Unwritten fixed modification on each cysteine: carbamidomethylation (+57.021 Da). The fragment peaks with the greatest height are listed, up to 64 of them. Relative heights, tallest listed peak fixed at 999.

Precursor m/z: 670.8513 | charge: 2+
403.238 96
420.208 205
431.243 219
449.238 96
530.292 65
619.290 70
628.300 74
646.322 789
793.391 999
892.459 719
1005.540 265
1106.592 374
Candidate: SFTLVFPESWK (near certain, 99%)
Molecular formula: C66H93N13O17
Calculated mass: 1339.6812 Da
Mass error: +5.1 ppm
Share of listed intensity explained: 82%
Backbone bonds with an ion: 5 of 10
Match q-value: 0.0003
Order not shown by the fragments: S1-F2, P7-K11
Peak labels: b4 449.24 | y5 646.32 | y6 793.39 | y7 892.46 | y8 1005.54 | y9 1106.59

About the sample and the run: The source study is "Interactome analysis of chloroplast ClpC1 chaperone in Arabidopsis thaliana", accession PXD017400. The sample material stems from Arabidopsis thaliana. Conditions of this sample: material: rosette leaf, StrepTactin affinity eluate. Digestion was done with trypsin. Instrument | Q Exactive.